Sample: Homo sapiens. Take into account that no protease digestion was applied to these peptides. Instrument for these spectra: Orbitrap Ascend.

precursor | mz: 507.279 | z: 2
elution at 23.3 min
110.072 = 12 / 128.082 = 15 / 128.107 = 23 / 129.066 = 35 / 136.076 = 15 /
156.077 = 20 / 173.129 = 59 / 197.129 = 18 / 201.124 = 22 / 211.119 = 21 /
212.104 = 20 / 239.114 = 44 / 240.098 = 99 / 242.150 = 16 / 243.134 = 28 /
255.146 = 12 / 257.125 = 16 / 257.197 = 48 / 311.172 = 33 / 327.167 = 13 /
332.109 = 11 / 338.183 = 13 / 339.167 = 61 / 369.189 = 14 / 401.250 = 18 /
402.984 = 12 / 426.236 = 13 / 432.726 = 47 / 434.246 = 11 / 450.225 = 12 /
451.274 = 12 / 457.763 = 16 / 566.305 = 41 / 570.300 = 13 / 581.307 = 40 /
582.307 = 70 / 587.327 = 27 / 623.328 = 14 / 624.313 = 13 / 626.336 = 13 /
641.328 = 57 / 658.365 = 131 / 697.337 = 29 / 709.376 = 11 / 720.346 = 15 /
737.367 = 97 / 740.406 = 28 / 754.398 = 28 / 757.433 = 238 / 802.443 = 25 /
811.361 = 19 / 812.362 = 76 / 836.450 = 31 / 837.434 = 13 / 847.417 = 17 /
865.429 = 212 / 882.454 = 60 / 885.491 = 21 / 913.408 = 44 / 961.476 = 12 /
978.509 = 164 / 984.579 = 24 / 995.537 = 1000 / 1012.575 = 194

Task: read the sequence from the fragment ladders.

The precursor ion (m/z 507.279, charge 2+) has a neutral mass of 1012.543 Da.

y-ion series, C-terminus onward, starting at 19.018 (water plus a proton):
y ion 587.327: +568.309 = a gap that this step does not resolve
y ion 658.365: +71.038 = A
y ion 757.433: +99.068 = V
y ion 885.491: +128.058 = Q
Delta mass, final y ion to intact peptide (MH+): 128.06 = Q

For the b series, read from the N-terminus and start from a proton (1.007):
b2 257.125: +256.118 = a gap consistent with Q + Q
b ion 754.398: +497.273 = a gap that this step does not resolve
b ion 882.454: +128.056 = Q
From the last b ion up to MH+ less water: 113.09 = L/I

b 754.398 plus y 587.327 differs from the neutral mass plus two protons by 327.17 = a gap that this step does not resolve

The steps fix QQVA<gap 327.17>QL, where a mass stands for residues that they leave open. L is written for L/I.

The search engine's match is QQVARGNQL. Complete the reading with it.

327.17 = RGN (calculated 327.166)
The peptide's calculated mass is 1012.541 Da.

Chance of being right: 0.99
Peak identities:
- b2-H2O, 239.114
- b2-NH3, 240.098
- y2-H2O, 242.150
- y2-NH3, 243.134
- b2, 257.125
- b3-H2O, 338.183
- b3-NH3, 339.167
- b7-NH3^2, 369.189
- b8-H2O^2, 432.726
- b5-NH3, 566.305
- y5-NH3, 570.300
- y5, 587.327
- b6-NH3, 623.328
- y6, 658.365
- b7-NH3, 737.367
- y7-NH3, 740.406
- b7, 754.398
- y7, 757.433
- b8-NH3, 865.429
- b8, 882.454
- y8, 885.491